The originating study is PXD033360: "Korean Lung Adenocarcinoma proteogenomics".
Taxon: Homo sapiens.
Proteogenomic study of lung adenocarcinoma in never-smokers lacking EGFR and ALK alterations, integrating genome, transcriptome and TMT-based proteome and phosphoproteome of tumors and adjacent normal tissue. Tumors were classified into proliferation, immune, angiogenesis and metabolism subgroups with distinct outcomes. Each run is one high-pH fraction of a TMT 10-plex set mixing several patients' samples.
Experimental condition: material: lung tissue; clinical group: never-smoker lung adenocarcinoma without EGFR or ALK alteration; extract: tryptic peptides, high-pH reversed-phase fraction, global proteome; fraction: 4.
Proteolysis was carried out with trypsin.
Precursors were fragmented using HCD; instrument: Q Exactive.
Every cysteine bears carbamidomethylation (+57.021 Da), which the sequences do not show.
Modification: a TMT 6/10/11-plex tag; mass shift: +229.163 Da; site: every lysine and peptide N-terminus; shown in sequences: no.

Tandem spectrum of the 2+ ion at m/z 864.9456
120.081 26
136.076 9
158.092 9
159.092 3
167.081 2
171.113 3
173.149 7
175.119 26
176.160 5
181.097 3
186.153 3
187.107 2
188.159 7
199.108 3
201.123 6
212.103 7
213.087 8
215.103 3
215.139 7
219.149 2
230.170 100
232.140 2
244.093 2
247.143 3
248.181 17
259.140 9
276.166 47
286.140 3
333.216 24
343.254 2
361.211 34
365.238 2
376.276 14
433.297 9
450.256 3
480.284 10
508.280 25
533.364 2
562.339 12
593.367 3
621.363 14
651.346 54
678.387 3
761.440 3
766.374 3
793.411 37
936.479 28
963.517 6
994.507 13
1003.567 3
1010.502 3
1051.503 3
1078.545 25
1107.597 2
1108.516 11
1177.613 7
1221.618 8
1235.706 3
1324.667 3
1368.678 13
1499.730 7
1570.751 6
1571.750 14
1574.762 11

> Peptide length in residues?
Residue count: 13.

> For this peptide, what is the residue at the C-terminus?
Arginine, R.

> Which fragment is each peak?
{"120.08": "Imm-F", "158.09": "y1-NH3", "171.11": "internal-LG", "175.12": "y1", "187.11": "internal-VD-CO", "215.10": "internal-VD", "219.15": "internal-VF-CO", "230.17": "intact tag", "244.09": "internal-GDA", "247.14": "internal-VF", "259.14": "y2-NH3", "276.17": "y2", "286.14": "internal-LGD", "333.22": "a1", "361.21": "b1", "480.28": "a2", "508.28": "b2", "593.37": "a3", "621.36": "b3", "651.35": "y5", "678.39": "b4", "766.37": "y6", "793.41": "b5", "936.48": "y8", "963.52": "b7", "1051.50": "y9", "1078.55": "b8", "1177.61": "b9", "1221.62": "y11", "1368.68": "y12"}

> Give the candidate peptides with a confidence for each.
1. MFLGDAVDVFETR, very strong, 99%

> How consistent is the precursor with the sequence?
The error is +0.6 ppm relative to the theoretical m/z of 864.9451.

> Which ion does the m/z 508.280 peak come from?
The signal at m/z 508.280 is annotated b2: the first 2 residues (MF), charge 1+.